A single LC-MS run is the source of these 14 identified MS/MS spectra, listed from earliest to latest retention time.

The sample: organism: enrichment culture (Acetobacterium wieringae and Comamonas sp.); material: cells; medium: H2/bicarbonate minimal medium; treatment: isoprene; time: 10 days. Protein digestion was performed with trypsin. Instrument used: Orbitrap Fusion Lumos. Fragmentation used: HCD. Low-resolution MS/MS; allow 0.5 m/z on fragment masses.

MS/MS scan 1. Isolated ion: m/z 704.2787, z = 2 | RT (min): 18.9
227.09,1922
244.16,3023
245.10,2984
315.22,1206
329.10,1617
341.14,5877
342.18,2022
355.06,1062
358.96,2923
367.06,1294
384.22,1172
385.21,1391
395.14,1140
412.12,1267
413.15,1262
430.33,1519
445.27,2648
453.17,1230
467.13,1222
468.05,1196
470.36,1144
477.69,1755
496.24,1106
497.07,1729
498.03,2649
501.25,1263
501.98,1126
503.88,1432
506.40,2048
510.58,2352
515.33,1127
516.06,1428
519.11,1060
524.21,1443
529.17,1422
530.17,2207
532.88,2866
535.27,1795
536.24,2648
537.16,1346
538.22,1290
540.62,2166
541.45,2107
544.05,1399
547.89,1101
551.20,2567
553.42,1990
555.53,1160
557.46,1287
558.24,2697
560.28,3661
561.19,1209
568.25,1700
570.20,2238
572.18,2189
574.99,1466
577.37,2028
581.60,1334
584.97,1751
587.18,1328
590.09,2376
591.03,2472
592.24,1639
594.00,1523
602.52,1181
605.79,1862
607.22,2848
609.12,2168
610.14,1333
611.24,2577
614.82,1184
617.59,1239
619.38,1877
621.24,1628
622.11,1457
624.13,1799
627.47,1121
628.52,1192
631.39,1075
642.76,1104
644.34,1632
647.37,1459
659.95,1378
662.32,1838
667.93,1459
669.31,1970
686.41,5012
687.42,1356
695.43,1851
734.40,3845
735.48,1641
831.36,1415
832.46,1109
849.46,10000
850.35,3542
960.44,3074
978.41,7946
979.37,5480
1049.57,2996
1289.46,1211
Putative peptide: EDNAEDSSDSNPK - almost certain
Ion assignments: b2-H2O 227.09; y2 244.16; b2 245.10; b3-H2O 341.14; b4-H2O 412.12; y4 445.27; y5 560.28; y5 isotope 561.19; y6 647.37; p-H2O++ 695.43; y7 734.40; y7 isotope 735.48; y8-H2O or b8-NH3 831.36; y8 849.46; y8 isotope 850.35; y9 978.41; y9 isotope 979.37; y10 1049.57

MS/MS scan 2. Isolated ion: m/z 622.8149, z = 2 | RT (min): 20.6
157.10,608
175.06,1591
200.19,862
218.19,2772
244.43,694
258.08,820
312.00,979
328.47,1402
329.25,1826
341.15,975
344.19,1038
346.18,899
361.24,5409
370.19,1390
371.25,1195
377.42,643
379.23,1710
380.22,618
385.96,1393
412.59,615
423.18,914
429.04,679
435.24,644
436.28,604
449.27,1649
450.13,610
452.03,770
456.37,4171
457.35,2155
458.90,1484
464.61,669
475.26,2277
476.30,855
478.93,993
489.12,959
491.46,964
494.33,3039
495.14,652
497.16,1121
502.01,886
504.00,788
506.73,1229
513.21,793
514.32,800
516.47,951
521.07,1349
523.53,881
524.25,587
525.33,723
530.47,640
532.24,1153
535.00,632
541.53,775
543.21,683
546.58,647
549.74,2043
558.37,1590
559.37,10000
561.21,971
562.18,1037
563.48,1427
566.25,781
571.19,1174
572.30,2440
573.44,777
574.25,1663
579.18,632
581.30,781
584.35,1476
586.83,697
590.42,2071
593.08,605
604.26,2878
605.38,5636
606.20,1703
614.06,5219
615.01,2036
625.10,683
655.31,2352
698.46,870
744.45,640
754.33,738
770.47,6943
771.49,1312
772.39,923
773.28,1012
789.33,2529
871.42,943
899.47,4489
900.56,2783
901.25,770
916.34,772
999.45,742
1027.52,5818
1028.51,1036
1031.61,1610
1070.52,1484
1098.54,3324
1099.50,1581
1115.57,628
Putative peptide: RIADQADEQAK - almost certain
Ion assignments: y2-H2O 200.19; y2 218.19; y3-NH3 329.25; b3 341.15; y3 346.18; b4 456.37; y4 475.26; y4 isotope 476.30; b5-H2O 566.25; y5-H2O 572.30; y5-H2O isotope 573.44; b5 584.35; y5 590.42; p-H2O++ 614.06; b6 655.31; b7 770.47; b7 isotope 771.49; y7 789.33; a8 871.42; b8 899.47; b8 isotope 900.56; b9 1027.52; b9 isotope 1028.51; y10-H2O or a10 1070.52; b10 1098.54; b10 isotope 1099.50

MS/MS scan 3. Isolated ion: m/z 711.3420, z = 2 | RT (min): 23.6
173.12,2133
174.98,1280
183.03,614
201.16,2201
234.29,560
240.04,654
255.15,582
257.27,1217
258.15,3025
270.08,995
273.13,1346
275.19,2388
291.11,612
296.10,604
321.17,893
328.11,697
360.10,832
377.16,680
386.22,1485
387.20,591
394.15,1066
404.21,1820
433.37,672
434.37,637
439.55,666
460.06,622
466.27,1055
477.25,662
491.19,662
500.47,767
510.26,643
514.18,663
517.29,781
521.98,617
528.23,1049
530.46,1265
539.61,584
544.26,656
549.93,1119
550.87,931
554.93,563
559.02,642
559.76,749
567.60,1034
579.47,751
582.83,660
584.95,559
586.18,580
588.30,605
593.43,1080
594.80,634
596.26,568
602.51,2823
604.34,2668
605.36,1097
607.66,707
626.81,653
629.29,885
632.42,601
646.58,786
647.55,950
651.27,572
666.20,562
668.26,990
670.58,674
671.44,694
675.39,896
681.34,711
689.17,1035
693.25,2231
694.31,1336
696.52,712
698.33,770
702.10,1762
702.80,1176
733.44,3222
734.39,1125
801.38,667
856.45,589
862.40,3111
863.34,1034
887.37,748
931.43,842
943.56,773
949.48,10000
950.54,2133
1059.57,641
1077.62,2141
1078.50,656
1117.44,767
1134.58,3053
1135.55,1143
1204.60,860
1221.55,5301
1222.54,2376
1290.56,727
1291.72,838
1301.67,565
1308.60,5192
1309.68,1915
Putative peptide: ISSGQSEESIEQK - almost certain
Ion assignments: a2 173.12; b2-H2O 183.03; b2 201.16; y2-H2O 257.27; y2-NH3 258.15; b3-H2O 270.08; y2 275.19; y3-H2O 386.22; y3 404.21; y4 517.29; y9-H2O++ 530.46; y5 604.34; y5 isotope 605.36; b7-H2O 671.44; y6 733.44; y6 isotope 734.39; b8-NH3 801.38; y7 862.40; y7 isotope 863.34; b9-H2O 887.37; y8-H2O 931.43; y8 949.48; y8 isotope 950.54; y9-H2O 1059.57; y9 1077.62; y9 isotope 1078.50; y10-NH3 1117.44; y10 1134.58; y10 isotope 1135.55; y11-NH3 1204.60; y11 1221.55; y11 isotope 1222.54; y12-H2O 1290.56; y12 1308.60; y12 isotope 1309.68

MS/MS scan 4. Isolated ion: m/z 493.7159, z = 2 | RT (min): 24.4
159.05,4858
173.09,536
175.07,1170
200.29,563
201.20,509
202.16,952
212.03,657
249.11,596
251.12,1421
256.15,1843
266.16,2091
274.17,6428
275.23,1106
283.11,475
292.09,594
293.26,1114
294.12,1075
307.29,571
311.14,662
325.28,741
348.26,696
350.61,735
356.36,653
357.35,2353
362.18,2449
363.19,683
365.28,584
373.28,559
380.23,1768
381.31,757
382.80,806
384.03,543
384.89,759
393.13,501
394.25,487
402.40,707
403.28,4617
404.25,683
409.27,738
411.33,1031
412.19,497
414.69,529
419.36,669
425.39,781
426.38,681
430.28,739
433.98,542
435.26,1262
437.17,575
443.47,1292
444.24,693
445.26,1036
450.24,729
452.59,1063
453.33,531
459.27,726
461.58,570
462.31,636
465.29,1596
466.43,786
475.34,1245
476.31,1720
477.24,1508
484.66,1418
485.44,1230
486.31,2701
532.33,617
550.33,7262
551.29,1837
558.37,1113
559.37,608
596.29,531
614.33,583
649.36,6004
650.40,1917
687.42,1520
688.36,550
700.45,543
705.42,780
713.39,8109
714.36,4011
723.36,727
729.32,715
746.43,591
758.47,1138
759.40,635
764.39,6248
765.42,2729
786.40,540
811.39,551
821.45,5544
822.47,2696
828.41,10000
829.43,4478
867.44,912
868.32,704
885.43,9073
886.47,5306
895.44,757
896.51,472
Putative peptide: TGDYM[+15.9949]ERV - almost certain
Ion assignments: b2 159.05; b3-H2O 256.15; b3 or y2 274.17; y5++ 357.35; y3 403.28; y3 isotope 404.25; a4 409.27; b4 437.17; y7++ 443.47; p-H2O++ 484.66; y4-H2O 532.33; y4 550.33; y4 isotope 551.29; y5 713.39; y5 isotope 714.36; y6-NH3 811.39; y6 828.41; y6 isotope 829.43; y7-H2O 867.44; y7 885.43; y7 isotope 886.47

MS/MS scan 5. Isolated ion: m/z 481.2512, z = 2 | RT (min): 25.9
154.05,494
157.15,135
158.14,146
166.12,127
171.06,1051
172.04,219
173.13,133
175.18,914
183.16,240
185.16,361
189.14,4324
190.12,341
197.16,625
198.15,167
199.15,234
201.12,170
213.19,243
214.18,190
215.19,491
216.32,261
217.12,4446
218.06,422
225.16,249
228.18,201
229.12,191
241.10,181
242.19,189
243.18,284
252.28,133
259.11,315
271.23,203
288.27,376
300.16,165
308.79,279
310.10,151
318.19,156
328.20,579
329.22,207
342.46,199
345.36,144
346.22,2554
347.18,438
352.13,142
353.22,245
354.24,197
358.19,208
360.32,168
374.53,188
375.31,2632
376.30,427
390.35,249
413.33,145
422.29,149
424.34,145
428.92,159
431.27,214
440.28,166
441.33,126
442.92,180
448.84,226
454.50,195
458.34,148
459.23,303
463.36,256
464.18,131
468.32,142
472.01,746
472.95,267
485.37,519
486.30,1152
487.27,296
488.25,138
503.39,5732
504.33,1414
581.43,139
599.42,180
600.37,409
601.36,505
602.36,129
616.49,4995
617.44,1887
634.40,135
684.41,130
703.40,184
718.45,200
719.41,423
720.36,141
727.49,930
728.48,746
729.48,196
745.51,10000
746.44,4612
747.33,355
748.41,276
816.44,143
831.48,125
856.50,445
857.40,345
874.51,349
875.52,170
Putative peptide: SEEIQSIR - almost certain
Ion assignments: y1 175.18; a2 189.14; b2-H2O 199.15; b2 217.12; y2-NH3 271.23; y2 288.27; y5++ 308.79; b3-H2O 328.20; b3 346.22; y3 375.31; y3 isotope 376.30; a4 431.27; b4 459.23; y4-H2O 485.37; y4-NH3 486.30; y4-NH3 isotope 487.27; y4 503.39; y4 isotope 504.33; y5 616.49; y5 isotope 617.44; y6-H2O 727.49; y6 745.51; y6 isotope 746.44; y7-H2O 856.50; y7 874.51; y7 isotope 875.52

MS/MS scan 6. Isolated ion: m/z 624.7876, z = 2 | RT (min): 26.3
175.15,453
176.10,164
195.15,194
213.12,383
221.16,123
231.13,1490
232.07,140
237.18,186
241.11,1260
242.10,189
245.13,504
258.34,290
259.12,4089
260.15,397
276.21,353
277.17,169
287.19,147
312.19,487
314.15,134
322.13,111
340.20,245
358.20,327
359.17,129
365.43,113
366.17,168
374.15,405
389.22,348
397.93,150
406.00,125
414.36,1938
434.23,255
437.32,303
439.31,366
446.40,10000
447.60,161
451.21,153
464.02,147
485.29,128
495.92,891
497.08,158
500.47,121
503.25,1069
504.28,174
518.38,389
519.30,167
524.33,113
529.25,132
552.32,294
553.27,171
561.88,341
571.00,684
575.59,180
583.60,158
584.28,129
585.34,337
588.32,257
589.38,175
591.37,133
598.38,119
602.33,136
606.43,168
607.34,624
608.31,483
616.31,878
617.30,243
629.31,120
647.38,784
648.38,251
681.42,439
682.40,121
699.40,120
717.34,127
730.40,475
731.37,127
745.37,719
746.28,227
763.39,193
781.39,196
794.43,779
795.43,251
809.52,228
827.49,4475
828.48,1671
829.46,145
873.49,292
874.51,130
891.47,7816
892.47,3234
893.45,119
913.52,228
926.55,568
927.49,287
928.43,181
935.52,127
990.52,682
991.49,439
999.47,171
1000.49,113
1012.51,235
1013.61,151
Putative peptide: EEVPM[+15.9949]EEIEK - almost certain
Ion assignments: a2 231.13; b2-H2O 241.11; b2 259.12; y2 276.21; b3-H2O 340.20; b3 358.20; y3 389.22; y7++ 446.40; y8++ 495.92; y4 518.38; y4 isotope 519.30; y5 647.38; y5 isotope 648.38; y6 794.43; y6 isotope 795.43; y7-H2O 873.49; y7-H2O isotope 874.51; y7 891.47; y7 isotope 892.47; y8 990.52; y8 isotope 991.49

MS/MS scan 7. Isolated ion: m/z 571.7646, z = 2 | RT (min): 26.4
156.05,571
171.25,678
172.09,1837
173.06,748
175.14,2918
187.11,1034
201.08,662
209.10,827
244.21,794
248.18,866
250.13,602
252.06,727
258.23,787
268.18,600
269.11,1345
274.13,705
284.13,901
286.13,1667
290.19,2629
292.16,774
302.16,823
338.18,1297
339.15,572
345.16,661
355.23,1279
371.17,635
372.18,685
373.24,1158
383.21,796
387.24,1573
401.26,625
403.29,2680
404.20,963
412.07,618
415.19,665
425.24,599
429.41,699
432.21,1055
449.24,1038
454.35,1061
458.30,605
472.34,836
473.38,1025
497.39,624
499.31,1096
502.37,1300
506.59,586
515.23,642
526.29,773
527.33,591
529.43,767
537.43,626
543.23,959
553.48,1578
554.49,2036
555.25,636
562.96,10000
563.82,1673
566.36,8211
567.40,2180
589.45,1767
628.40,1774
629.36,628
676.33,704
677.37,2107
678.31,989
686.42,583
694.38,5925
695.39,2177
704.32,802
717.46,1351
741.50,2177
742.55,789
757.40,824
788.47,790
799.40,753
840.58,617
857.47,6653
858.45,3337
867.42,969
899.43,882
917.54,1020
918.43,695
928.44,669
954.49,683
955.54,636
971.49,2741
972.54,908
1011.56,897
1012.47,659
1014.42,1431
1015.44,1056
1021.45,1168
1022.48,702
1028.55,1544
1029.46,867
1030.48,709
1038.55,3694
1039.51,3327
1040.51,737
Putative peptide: NGNYQYIDR - almost certain
Ion assignments: b2 172.09; y1 175.14; a3 258.23; b3-H2O 268.18; b3-NH3 269.11; b3 286.13; y2 290.19; y3 403.29; y3 isotope 404.20; b4-NH3 432.21; b4 449.24; p-H2O++ 562.96; y4 566.36; y4 isotope 567.40; y5-H2O 676.33; y5-NH3 677.37; y5-NH3 isotope 678.31; y5 694.38; y5 isotope 695.39; y6 857.47; y6 isotope 858.45; y7-NH3 954.49; y7 971.49; y7 isotope 972.54; y8 1028.55; y8 isotope 1029.46

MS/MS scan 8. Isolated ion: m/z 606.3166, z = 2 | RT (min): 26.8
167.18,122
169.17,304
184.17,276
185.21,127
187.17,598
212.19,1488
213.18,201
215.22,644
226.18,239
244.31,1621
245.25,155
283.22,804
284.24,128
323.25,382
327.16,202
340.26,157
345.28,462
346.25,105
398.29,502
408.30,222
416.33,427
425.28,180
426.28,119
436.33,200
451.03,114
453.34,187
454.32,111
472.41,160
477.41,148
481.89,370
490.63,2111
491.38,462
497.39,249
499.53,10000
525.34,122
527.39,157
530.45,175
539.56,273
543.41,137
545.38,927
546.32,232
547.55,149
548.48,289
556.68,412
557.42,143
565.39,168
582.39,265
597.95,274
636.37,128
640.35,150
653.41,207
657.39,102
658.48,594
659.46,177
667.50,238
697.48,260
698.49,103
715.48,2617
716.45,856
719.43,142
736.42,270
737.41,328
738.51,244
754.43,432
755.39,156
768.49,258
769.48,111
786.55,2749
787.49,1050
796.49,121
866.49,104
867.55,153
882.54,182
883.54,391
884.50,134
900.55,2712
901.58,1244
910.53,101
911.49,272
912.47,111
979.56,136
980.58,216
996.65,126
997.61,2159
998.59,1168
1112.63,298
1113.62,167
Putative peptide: VDPNAGLEATPK - almost certain
Ion assignments: a2 187.17; b2 215.22; y2-H2O 226.18; y2 244.31; y3 345.28; b4-H2O 408.30; y4 416.33; y10-H2O++ 490.63; b5 497.39; y10++ 499.53; y5 545.38; y5 isotope 546.32; y6 658.48; y6 isotope 659.46; b7 667.50; y7-H2O 697.48; y7 715.48; y7 isotope 716.45; y8 786.55; y8 isotope 787.49; y9-NH3 883.54; y9-NH3 isotope 884.50; y9 900.55; y9 isotope 901.58; y10-NH3 980.58; y10 997.61; y10 isotope 998.59; y11 1112.63; y11 isotope 1113.62

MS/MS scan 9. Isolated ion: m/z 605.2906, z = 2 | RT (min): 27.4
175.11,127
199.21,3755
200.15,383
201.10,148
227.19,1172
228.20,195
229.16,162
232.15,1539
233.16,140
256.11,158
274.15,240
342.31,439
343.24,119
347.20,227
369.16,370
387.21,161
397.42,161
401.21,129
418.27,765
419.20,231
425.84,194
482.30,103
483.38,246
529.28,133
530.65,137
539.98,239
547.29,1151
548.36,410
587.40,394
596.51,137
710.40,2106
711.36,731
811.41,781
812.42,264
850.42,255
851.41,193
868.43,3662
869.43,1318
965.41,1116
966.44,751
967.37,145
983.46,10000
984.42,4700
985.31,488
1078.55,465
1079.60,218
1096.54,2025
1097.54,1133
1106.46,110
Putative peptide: ILDGTYEADGR - almost certain
Ion assignments: a2 199.21; b2 227.19; y2 232.15; y5++ 274.15; b3 342.31; y3 347.20; y4 418.27; y4 isotope 419.20; b5-H2O 482.30; y10-H2O++ 539.98; y5 547.29; y5 isotope 548.36; y6 710.40; y6 isotope 711.36; y7 811.41; y7 isotope 812.42; y8-H2O 850.42; y8 868.43; y8 isotope 869.43; y9-H2O 965.41; y9 983.46; y9 isotope 984.42; y10-H2O 1078.55; y10 1096.54; y10 isotope 1097.54

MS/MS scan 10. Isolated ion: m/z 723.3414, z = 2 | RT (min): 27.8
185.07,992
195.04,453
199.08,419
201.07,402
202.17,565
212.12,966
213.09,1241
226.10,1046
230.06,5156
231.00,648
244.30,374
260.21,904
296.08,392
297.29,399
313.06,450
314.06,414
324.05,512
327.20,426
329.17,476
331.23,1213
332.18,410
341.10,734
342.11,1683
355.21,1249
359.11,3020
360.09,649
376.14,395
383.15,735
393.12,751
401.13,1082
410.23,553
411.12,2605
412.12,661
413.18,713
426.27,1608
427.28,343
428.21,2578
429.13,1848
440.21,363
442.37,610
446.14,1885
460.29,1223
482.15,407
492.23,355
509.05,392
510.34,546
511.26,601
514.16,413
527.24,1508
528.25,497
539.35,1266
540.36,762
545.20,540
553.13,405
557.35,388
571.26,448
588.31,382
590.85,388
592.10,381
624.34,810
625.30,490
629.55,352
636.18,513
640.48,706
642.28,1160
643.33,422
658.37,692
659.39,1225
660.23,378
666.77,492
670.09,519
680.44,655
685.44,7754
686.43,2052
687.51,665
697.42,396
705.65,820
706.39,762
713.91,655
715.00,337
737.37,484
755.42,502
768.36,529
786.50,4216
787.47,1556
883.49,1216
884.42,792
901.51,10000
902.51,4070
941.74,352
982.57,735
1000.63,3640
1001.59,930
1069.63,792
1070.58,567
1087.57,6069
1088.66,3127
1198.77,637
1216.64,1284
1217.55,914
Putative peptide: DNESVDTPQEALK - almost certain
Ion assignments: a2 202.17; b2-H2O 212.12; b2-NH3 213.09; b2 230.06; y2 260.21; y3 331.23; b3-H2O 341.10; b3-NH3 342.11; b3 359.11; b3 isotope 360.09; b4-H2O 428.21; b4 446.14; y4 460.29; b5-H2O 527.24; b5 545.20; y5 588.31; b6-H2O 642.28; y6 685.44; y6 isotope 686.43; y7-H2O 768.36; y7 786.50; y7 isotope 787.47; y8-H2O 883.49; y8 901.51; y8 isotope 902.51; y9-H2O 982.57; y9 1000.63; y9 isotope 1001.59; y10-H2O 1069.63; y10 1087.57; y10 isotope 1088.66; y11 1216.64; y11 isotope 1217.55

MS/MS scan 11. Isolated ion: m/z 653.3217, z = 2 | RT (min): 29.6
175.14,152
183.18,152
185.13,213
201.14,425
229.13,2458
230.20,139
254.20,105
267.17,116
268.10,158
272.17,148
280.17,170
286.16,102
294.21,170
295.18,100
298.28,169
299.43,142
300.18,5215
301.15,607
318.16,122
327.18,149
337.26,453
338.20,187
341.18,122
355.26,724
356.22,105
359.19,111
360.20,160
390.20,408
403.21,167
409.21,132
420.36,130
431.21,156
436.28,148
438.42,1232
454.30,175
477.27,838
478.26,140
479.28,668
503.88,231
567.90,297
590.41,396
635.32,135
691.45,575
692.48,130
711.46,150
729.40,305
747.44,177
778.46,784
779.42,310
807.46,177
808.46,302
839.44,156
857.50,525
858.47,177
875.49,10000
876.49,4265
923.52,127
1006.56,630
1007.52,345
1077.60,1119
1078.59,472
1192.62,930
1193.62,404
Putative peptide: IDAMPSTLSGGEK - almost certain
Ion assignments: a2 201.14; b2 229.13; b3 300.18; y7-H2O++ 337.26; y4 390.20; y9++ 438.42; y5 477.27; y5 isotope 478.26; y10++ 503.88; y6 590.41; y7 691.45; y7 isotope 692.48; y8 778.46; y8 isotope 779.42; y9-H2O 857.50; y9 875.49; y9 isotope 876.49; y10 1006.56; y10 isotope 1007.52; y11 1077.60; y11 isotope 1078.59; y12 1192.62; y12 isotope 1193.62

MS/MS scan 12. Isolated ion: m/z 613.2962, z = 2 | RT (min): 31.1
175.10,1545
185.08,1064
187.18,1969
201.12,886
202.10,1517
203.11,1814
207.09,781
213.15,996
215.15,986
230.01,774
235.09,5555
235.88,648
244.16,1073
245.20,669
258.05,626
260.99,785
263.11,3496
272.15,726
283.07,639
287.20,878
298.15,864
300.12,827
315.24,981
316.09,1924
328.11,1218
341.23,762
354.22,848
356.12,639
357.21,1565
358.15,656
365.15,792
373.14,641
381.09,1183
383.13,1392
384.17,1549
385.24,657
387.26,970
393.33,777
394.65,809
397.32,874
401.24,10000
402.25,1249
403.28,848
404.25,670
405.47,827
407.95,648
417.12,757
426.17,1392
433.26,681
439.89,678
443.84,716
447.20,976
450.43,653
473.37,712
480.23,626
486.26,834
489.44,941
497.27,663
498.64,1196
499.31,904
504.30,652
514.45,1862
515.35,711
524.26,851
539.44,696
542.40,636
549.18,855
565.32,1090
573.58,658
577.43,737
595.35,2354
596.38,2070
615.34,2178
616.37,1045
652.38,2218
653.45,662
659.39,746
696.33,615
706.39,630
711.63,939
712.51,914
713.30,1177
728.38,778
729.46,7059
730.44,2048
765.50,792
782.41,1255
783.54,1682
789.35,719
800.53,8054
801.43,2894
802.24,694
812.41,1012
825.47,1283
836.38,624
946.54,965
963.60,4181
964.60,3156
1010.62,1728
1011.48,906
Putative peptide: DFYANTIPER - almost certain
Ion assignments: y1 175.10; a2 235.09; b2 263.11; y2-NH3 287.20; y3-NH3 384.17; y3 401.24; y3 isotope 402.25; b3 426.17; y4 514.45; y4 isotope 515.35; y5 615.34; y5 isotope 616.37; y6 729.46; y6 isotope 730.44; y7-H2O 782.41; y7 800.53; y7 isotope 801.43; b7 825.47; y8 963.60; y8 isotope 964.60

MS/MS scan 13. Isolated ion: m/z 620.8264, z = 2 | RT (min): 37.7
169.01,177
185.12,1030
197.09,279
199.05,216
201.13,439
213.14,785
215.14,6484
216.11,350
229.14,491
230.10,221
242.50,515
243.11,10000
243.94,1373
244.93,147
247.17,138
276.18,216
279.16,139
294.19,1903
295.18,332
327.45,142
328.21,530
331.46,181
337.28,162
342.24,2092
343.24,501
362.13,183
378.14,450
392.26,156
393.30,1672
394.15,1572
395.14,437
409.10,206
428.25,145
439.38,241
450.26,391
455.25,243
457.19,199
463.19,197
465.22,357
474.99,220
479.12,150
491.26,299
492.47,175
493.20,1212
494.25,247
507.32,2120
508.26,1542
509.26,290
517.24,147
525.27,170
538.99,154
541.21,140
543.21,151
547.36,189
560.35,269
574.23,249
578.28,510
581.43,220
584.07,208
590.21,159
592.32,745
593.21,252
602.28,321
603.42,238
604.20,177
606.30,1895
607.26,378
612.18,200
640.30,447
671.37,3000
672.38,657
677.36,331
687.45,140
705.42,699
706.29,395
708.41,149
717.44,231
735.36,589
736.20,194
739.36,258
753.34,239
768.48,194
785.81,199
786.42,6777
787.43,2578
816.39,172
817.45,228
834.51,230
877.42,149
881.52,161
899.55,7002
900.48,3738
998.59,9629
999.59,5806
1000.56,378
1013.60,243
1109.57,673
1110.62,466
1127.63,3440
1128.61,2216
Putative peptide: IEVIDYDVFK - almost certain
Ion assignments: a2 215.14; b2 243.11; y2-H2O 276.18; y2 294.19; b3 342.24; y3 393.30; y7++ 450.26; b4 455.25; y5 671.37; y5 isotope 672.38; a6 705.42; y6 786.42; y6 isotope 787.43; y7 899.55; y7 isotope 900.48; y8 998.59; y8 isotope 999.59; y9-H2O 1109.57; y9 1127.63; y9 isotope 1128.61

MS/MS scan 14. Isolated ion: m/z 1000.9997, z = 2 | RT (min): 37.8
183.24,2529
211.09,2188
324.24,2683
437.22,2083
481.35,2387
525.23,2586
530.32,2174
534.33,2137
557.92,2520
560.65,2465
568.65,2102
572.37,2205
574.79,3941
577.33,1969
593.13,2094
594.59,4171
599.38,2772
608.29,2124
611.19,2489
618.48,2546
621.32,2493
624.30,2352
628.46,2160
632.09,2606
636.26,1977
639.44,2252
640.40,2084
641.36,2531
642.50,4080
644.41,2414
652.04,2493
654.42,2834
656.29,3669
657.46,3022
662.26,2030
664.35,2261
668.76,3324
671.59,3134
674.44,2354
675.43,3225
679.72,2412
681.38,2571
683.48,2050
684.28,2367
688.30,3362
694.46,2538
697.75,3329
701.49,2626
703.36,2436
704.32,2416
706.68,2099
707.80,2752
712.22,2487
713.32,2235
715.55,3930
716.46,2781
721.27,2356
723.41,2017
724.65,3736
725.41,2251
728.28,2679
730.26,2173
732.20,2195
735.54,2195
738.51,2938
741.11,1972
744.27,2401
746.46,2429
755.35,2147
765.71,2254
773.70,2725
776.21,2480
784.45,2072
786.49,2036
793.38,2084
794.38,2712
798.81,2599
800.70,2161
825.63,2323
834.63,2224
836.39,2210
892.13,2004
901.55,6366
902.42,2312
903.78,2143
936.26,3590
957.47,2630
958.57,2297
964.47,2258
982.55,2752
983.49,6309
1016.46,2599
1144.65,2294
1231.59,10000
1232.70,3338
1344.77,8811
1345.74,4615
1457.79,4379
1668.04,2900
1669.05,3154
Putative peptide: AMMPIILSQDGENAIGNAR - almost certain
Ion assignments: y5 530.32; b6-H2O 639.44; y7 715.55; y16++ 834.63; y9 901.55; y9 isotope 902.42; y10 1016.46; y11 1144.65; y12 1231.59; y12 isotope 1232.70; y13 1344.77; y13 isotope 1345.74; y14 1457.79; y16 1668.04; y16 isotope 1669.05